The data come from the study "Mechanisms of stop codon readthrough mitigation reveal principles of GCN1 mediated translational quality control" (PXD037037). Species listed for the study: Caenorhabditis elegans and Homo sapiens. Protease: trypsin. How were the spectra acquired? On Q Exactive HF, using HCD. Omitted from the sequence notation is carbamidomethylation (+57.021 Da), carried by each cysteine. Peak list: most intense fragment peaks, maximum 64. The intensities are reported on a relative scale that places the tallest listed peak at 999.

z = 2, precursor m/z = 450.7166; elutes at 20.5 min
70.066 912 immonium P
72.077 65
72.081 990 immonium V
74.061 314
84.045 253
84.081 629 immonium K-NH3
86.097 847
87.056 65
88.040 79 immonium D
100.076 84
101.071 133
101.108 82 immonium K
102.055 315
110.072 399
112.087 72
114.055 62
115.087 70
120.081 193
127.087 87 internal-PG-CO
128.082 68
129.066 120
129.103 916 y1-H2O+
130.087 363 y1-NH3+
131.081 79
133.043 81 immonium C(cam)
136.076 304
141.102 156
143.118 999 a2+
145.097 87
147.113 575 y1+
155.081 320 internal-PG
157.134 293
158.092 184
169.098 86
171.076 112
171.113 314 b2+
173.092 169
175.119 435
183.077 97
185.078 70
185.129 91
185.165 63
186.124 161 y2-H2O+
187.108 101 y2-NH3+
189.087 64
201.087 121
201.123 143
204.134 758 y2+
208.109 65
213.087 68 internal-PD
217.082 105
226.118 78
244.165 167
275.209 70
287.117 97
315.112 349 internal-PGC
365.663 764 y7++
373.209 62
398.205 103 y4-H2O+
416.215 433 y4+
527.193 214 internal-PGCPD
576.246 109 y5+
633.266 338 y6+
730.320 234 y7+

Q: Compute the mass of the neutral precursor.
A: M = (m/z − 1.00728) × 2 = 899.419 Da.

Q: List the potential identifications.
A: AVPGCPDGK (near certain, 99%)

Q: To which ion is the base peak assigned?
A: That's a2+ at m/z 143.118, in other words the first 2 residues (AV), charge 1+, minus CO.